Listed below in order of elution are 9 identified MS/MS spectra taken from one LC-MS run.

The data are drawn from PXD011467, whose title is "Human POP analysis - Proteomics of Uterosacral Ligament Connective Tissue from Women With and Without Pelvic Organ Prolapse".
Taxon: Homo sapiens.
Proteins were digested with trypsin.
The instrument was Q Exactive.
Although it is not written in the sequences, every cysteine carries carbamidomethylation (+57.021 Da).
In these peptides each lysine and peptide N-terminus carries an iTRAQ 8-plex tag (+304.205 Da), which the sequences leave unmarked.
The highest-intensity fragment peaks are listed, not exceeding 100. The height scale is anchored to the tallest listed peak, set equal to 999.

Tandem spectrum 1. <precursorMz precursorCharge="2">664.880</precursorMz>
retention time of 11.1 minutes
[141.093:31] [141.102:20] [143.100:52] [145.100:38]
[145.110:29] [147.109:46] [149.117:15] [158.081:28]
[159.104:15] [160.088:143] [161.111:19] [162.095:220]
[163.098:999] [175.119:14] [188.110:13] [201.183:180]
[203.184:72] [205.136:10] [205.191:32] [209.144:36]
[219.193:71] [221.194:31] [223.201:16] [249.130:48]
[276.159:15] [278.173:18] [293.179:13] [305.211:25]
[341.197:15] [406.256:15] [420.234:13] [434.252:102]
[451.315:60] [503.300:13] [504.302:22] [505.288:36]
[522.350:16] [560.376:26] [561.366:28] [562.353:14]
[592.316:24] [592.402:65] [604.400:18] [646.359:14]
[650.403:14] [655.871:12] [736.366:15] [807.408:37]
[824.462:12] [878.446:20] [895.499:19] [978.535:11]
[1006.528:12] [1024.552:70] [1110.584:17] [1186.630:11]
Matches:
- EASSGAAK - 90%
Mods: only the fixed ones | Formula: C42[13C]14H97N15[15N]2O19 | Source protein: Collagen alpha-1(VI) chain (COL6A1, P12109)
Peak assignments:
305.211	whole tag
406.256	a(1)
434.252	b(1)
451.315	y(1)
505.288	b(2)
522.350	y(2)
592.316	b(3)
650.403	y(4)
655.871	prec-H2O 2+
736.366	b(5)
807.408	b(6)
824.462	y(6)
878.446	b(7)
895.499	y(7)

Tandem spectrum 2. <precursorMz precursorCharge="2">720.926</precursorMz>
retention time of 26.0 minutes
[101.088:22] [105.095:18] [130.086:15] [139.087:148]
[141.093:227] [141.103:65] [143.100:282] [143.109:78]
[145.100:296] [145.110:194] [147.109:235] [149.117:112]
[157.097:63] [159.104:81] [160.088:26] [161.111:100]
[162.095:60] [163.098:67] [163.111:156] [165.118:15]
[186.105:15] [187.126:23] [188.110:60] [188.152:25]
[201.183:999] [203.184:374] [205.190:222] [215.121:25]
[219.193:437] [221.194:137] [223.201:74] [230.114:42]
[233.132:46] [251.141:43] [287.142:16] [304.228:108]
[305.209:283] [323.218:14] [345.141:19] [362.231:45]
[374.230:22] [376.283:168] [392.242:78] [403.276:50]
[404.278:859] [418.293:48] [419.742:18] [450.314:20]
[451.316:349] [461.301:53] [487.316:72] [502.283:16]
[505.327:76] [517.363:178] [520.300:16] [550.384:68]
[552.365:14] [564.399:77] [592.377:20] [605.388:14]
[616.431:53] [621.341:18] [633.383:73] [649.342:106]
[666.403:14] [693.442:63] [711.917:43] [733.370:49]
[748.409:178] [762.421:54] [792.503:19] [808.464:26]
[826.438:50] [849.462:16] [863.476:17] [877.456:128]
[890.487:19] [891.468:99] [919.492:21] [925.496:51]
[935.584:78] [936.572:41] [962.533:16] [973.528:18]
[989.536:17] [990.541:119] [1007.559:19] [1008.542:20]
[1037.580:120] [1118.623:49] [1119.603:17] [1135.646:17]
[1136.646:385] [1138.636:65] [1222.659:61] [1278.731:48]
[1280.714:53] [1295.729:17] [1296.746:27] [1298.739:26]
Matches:
- VTQDELK - 98%
Mods: only the fixed ones | Formula: C49[13C]14H109N15[15N]2O20 | Source protein: Nucleolin (NCL, P19338)
Peak assignments:
305.209	whole tag
345.141	int TQD
376.283	a(1)
404.278	b(1)
451.316	y(1)
487.316	b(2)-H2O
505.327	b(2)
564.399	y(2)
605.388	a(3)
633.383	b(3)
693.442	y(3)
711.917	prec-H2O 2+
748.409	b(4)
808.464	y(4)
849.462	a(5)
877.456	b(5)
919.492	y(5)-NH3
990.541	b(6)
1037.580	y(6)
Likely interfering peptide: VIVCNTK, 2+, precursor 721.43. Ions: b(2) 517.363, y(2) 552.365, b(3) 616.431, y(3) 666.403, y(4) 826.438, y(5) 925.496

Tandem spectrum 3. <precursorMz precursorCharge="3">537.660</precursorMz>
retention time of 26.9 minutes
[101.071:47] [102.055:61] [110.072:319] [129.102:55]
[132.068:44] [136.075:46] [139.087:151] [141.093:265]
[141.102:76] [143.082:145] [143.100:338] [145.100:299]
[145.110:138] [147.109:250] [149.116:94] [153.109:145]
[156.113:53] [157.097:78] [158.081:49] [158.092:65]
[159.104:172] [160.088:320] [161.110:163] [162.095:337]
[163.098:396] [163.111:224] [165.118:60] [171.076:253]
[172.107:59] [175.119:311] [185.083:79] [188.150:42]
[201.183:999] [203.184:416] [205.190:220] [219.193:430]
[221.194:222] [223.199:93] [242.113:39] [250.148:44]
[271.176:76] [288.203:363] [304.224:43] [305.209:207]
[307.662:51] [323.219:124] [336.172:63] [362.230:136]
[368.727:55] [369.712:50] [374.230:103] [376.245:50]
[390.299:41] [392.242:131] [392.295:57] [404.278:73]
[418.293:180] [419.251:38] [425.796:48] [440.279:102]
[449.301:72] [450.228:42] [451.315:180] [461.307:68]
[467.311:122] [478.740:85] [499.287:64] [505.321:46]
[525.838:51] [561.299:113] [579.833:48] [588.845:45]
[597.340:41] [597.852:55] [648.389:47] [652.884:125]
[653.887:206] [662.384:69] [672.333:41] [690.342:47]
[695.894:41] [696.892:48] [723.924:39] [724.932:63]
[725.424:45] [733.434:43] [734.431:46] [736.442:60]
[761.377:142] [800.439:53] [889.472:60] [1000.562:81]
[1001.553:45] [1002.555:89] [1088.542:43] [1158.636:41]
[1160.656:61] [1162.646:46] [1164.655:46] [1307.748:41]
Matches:
- LKAEGSEIR - 90%
Mods: only the fixed ones | Formula: C56[13C]14H123N19[15N]2O21 | Source protein: Protein disulfide-isomerase (P4HB, P07237)
Peak assignments:
102.055	imm. E
158.092	y(1)-NH3
175.119	y(1)
271.176	y(2)-NH3
288.203	y(2)
305.209	whole tag
390.299	a(1)
418.293	b(1)
425.796	b(2) 2+
525.838	b(4) 2+
561.299	y(5)
597.340	y(8) 2+
653.887	b(7)-NH3 2+
662.384	b(7) 2+
672.333	y(6)-H2O
690.342	y(6)
761.377	y(7)

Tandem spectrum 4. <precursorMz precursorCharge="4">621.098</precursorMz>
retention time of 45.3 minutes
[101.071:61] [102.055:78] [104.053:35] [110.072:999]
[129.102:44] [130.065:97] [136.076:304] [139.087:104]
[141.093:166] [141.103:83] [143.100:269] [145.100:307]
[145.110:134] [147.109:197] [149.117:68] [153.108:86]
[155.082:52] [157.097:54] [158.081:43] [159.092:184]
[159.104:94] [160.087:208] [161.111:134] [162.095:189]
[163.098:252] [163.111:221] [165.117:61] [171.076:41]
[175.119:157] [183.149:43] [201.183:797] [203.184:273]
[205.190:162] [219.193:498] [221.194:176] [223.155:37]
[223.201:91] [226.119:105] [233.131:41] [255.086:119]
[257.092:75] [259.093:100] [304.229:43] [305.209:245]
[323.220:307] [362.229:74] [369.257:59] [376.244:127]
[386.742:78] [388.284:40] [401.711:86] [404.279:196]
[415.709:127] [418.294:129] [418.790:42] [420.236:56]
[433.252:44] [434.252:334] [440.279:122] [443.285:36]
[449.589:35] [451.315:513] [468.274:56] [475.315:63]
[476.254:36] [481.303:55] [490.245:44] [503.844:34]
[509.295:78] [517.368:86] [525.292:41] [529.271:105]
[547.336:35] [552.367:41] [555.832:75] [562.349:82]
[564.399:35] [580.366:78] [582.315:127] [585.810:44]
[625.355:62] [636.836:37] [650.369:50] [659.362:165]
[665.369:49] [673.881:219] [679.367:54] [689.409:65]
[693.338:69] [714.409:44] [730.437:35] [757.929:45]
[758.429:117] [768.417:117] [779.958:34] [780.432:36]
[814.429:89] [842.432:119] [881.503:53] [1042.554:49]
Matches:
- EPQVYTLPPSRDELTK - 90%
Mods: only the fixed ones | Formula: C97[13C]14H181N27[15N]2O34
Peak assignments:
101.071	imm. Q
102.055	imm. E
136.076	imm. Y
305.209	whole tag
434.252	b(1)
449.589	y(9) 3+
451.315	y(1)
552.367	y(2)
625.355	y(8) 2+
659.362	b(3)
665.369	y(9)-NH3 2+
673.881	y(9) 2+
730.437	a(4)
758.429	b(4)

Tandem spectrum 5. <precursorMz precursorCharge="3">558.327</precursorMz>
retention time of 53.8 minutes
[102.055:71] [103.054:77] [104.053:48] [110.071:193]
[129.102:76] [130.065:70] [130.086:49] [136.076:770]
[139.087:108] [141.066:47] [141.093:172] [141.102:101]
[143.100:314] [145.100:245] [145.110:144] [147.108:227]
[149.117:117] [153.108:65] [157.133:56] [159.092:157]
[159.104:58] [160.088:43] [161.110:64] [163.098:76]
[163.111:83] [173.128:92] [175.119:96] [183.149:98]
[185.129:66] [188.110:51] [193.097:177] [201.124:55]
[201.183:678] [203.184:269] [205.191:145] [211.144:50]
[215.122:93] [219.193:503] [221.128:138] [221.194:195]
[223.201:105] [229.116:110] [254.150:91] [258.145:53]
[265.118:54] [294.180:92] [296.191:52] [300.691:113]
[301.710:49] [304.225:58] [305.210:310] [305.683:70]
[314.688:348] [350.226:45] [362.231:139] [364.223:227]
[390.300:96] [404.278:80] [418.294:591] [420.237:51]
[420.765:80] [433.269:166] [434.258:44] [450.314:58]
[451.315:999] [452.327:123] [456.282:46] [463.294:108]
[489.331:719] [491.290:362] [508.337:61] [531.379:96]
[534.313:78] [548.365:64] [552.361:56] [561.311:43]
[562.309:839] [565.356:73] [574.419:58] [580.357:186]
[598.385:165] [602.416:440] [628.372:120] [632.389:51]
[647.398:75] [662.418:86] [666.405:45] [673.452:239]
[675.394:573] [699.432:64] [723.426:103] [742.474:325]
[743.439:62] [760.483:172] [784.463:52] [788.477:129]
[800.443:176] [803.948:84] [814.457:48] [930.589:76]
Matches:
- GAEILADTFK - 99%
Mods: only the fixed ones | Formula: C62[13C]14H125N17[15N]2O22 | Source protein: N(G),N(G)-dimethylarginine dimethylaminohydrolase 1 (DDAH1, O94760)
Peak assignments:
102.055	imm. E
305.210	whole tag
362.231	b(1)
433.269	b(2)
451.315	y(1)
534.313	a(3)
562.309	b(3)
598.385	y(2)
647.398	a(4)
675.394	b(4)
699.432	y(3)
760.483	a(5)
788.477	b(5)
814.457	y(4)

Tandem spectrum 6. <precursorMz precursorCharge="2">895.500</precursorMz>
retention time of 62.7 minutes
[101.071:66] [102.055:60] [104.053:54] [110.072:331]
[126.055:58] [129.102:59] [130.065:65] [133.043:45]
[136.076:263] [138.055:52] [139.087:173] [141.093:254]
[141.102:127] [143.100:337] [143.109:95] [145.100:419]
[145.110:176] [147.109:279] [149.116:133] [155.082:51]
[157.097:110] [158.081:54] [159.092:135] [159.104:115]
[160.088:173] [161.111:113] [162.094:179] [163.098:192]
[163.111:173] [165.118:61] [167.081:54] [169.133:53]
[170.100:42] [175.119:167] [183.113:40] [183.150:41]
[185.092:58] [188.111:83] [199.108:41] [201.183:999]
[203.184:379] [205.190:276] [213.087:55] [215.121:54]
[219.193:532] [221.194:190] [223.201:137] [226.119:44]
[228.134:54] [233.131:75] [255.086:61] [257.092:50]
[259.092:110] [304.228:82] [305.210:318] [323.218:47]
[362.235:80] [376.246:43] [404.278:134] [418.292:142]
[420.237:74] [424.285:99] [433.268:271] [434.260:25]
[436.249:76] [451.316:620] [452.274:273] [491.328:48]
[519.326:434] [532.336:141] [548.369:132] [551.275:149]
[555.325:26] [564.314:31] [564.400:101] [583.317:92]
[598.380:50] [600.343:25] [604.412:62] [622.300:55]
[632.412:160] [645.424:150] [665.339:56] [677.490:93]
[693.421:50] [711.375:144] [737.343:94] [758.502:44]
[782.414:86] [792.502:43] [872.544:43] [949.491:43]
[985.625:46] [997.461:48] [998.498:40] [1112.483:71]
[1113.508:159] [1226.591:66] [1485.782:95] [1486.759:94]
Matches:
- FMQASEDLLK - 90%
Mods: only the fixed ones | Formula: C66[13C]14H132N18[15N]2O23S
Peak assignments:
101.071	imm. Q
102.055	imm. E
104.053	imm. M
305.210	whole tag
424.285	a(1)
451.316	y(1)
452.274	b(1)
555.325	a(2)
564.400	y(2)
583.317	b(2)
677.490	y(3)
711.375	b(3)
782.414	b(4)
792.502	y(4)
998.498	b(6)
1113.508	b(7)
1226.591	b(8)

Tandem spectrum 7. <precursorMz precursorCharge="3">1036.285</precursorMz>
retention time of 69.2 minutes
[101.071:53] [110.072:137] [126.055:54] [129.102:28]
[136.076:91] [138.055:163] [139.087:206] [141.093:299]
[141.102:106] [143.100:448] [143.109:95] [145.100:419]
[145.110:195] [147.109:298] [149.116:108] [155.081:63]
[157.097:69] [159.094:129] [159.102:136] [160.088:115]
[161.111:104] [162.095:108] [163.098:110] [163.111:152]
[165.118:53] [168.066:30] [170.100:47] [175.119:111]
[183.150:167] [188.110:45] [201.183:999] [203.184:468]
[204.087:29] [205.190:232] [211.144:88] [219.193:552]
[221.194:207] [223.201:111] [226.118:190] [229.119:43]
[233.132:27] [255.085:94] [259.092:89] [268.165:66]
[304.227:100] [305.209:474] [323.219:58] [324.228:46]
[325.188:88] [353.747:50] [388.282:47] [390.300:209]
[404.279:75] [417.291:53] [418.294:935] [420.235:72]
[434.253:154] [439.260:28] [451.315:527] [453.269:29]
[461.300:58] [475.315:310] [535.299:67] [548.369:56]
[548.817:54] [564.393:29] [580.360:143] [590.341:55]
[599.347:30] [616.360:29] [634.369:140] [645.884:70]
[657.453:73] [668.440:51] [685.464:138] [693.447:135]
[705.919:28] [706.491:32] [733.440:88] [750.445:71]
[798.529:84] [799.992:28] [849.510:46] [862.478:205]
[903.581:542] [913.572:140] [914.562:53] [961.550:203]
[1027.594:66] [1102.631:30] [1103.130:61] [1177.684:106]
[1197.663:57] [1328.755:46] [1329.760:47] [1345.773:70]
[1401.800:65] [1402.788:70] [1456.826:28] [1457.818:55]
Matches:
- IGPILDNSTLQSEVKPILEK - 99%
Mods: only the fixed ones | Formula: C119[13C]21H240N33[15N]3O41 | Source protein: Serine/threonine-protein phosphatase 2A 65 kDa regulatory subunit A alpha isoform (PPP2R1A, P30153)
Peak assignments:
101.071	imm. Q
268.165	int GPI
305.209	whole tag
324.228	int PIL
390.300	a(1)
418.294	b(1)
451.315	y(1)
453.269	int PILE
475.315	b(2)
580.360	y(2)
657.453	a(4)
668.440	y(6) 2+
685.464	b(4)
693.447	y(3)
798.529	b(5)
903.581	y(5)
913.572	b(6)
1027.594	b(7)
1102.631	b(15) 2+
1103.130	b(15) 2+ 13C
1197.663	b(9)-H2O
1328.755	b(10)
1329.760	b(10) 13C
1456.826	b(11)

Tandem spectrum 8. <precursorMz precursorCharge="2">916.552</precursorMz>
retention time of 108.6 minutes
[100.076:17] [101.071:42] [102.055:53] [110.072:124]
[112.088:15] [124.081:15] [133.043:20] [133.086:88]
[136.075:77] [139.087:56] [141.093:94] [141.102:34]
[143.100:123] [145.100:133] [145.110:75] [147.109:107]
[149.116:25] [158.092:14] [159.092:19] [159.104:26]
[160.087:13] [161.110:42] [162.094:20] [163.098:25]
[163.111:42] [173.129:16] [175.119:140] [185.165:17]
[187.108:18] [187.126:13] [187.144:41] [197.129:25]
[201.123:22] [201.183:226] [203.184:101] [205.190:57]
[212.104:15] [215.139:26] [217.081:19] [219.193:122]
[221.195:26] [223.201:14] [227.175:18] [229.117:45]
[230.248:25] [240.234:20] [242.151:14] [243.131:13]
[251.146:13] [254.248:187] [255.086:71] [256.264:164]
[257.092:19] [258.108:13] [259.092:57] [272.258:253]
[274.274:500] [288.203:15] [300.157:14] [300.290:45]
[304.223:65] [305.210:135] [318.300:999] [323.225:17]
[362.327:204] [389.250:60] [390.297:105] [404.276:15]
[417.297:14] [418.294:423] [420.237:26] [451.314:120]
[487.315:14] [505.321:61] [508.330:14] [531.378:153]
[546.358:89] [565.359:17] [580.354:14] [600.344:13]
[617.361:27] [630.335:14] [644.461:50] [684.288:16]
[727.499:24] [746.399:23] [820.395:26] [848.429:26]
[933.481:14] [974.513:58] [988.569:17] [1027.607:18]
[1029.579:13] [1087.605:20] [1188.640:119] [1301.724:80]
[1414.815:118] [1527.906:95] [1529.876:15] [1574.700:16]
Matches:
- ILITIVEEVETLR - 99%
Mods: only the fixed ones | Formula: C76[13C]7H146N19[15N]O25 | Source protein: Plectin (PLEC, Q15149)
Peak assignments:
102.055	imm. E
112.088	imm. R-NH3
158.092	y(1)-NH3
175.119	y(1)
288.203	y(2)
305.210	whole tag
389.250	y(3)
390.297	a(1)
418.294	b(1)
531.378	b(2)
600.344	y(5)-NH3
617.361	y(5)
644.461	b(3)
727.499	b(4)-H2O
746.399	y(6)
974.513	y(8)
1087.605	y(9)
1188.640	y(10)
1301.724	y(11)
1414.815	y(12)

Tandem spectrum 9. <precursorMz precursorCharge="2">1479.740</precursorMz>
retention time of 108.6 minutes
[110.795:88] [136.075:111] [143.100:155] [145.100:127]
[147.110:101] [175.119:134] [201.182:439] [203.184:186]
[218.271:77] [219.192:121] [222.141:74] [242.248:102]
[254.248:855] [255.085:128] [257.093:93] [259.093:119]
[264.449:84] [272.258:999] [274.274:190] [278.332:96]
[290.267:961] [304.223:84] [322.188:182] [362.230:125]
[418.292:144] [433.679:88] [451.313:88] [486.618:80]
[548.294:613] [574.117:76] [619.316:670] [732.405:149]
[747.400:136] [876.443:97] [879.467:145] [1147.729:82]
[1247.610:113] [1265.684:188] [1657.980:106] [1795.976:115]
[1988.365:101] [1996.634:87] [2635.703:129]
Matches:
- GADQAELEEIAFDSSLVFIPAEFR - 90%
Mods: only the fixed ones | Formula: C127[13C]7H204N31[15N]O43 | Source protein: Collagen alpha-3(VI) chain (COL6A3, P12111)
Peak assignments:
175.119	y(1)
322.188	y(2)
362.230	b(1)
548.294	b(3)
619.316	y(5)
732.405	y(6)
747.400	b(5)
876.443	b(6)
879.467	y(7)
1247.610	b(9)
1265.684	y(11)